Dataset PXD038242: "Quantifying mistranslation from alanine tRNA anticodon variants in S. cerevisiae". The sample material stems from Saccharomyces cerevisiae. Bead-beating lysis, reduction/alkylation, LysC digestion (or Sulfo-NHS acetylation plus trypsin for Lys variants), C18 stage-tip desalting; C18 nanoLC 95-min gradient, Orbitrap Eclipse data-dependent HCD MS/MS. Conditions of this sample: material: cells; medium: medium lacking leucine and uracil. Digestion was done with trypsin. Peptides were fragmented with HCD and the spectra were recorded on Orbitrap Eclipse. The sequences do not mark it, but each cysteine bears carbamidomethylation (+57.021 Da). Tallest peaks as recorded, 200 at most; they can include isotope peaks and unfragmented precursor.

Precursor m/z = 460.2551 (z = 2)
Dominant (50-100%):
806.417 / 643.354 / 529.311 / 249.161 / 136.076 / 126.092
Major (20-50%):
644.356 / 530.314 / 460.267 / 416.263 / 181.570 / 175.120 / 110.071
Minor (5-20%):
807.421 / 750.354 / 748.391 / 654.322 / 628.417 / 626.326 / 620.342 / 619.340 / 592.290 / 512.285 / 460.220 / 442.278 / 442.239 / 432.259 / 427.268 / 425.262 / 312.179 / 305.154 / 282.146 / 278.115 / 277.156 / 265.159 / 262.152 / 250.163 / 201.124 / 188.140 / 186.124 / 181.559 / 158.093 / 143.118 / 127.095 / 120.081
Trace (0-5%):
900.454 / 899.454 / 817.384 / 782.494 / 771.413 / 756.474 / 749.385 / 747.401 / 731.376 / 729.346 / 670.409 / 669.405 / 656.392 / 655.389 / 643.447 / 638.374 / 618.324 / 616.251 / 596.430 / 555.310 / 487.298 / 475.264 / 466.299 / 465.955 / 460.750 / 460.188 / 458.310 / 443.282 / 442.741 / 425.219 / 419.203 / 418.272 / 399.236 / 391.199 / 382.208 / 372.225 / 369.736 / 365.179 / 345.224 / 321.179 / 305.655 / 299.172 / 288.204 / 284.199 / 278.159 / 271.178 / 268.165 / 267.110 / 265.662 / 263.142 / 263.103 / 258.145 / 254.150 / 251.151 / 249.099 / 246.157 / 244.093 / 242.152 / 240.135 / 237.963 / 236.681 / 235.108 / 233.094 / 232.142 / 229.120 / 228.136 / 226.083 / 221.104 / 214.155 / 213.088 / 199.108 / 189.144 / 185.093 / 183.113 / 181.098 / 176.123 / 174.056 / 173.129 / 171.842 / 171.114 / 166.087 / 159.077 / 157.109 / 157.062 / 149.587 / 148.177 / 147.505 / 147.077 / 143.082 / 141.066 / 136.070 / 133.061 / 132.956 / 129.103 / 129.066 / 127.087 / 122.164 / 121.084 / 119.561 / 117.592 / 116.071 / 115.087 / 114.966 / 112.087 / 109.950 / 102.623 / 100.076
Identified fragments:
  112.087 imm R-NH3
  126.092 imm K(ac)-NH3
  127.095 imm K(ac)-NH3 13C
  136.076 imm Y
  143.118 imm K(ac)
  157.109 y1-H2O
  158.093 y1-NH3
  175.120 y1
  176.123 y1 13C
  240.135 K(ac)S-H2O internal
  249.161 a2
  250.163 a2 13C
  258.145 K(ac)S internal
  262.152 y2
  265.159 y4(2+)
  265.662 y4(2+) 13C
  268.165 PK(ac) internal
  277.156 b2
  278.115 YN internal
  278.159 b2 13C
  382.208 NPK(ac) internal
  391.199 b3
  432.259 y3
  512.285 y4-NH3
  529.311 y4
  530.314 y4 13C
  626.326 y5-NH3
  643.354 y5
  644.356 y5 13C
  806.417 y6
  807.421 y6 13C
Rank 1: IYNPK(ac)SR
Confidence: very strong, 99%
Formula: C41H66N12O12 | Calculated mass: 918.4923 Da | Error: +3.6 ppm | Cleavages seen: 6 of 6 | Source protein: Bud site selection protein 4 (BUD4, P47136) | Taxon: Saccharomyces cerevisiae | Neutral mass: 918.496 Da | Order not shown by the fragments: none